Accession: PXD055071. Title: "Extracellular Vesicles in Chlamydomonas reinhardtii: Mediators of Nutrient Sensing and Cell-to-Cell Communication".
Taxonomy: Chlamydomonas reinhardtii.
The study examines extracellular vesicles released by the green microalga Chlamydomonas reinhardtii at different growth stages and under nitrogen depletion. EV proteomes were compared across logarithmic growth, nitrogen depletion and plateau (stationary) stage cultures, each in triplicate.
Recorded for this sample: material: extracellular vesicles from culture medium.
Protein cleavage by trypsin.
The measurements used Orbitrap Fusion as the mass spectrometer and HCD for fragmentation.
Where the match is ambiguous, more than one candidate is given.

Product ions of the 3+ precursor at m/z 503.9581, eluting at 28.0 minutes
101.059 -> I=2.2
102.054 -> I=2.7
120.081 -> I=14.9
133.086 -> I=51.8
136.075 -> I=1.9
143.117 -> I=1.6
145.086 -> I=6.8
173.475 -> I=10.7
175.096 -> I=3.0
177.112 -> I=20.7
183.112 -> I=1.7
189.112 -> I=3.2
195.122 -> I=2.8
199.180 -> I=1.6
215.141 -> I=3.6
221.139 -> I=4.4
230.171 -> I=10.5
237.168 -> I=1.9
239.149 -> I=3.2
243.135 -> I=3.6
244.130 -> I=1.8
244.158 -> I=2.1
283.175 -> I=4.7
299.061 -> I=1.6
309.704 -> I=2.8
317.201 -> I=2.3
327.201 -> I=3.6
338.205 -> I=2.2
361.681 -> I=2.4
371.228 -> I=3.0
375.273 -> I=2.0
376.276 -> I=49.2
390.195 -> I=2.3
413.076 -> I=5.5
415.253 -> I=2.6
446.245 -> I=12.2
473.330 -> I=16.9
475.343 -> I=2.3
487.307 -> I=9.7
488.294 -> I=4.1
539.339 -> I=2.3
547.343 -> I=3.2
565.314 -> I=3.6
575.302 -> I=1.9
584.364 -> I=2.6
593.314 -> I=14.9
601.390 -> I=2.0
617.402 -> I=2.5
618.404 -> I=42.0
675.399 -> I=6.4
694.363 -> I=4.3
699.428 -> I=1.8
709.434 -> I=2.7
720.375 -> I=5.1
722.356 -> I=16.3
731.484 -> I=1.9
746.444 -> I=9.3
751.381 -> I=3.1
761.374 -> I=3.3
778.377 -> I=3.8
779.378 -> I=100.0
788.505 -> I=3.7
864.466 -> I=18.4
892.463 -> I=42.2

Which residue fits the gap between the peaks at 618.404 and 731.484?
Gap 113.080: leucine or isoleucine (L/I), residue mass 113.084.

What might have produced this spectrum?
[TMT6plex]-SEFEGLLEK[TMT6plex] 99%

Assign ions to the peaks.
779.378  b5+
376.276  y1+
892.463  b6+
618.404  y3+
864.466  a6+
722.356  b4+
120.081  F immonium
593.314  b3+
446.245  b2+
230.171  whole tag
487.307  y2-H2O+
694.363  a4+
488.294  y2-NH3+
788.505  y5+
215.141  internal-LE-CO
565.314  a3+
243.135  internal-LE
761.374  b5-H2O+
751.381  a5+
309.704  y3++
102.054  E immonium
317.201  b1+
244.158  y2-H2O++
575.302  b3-H2O+
731.484  y4+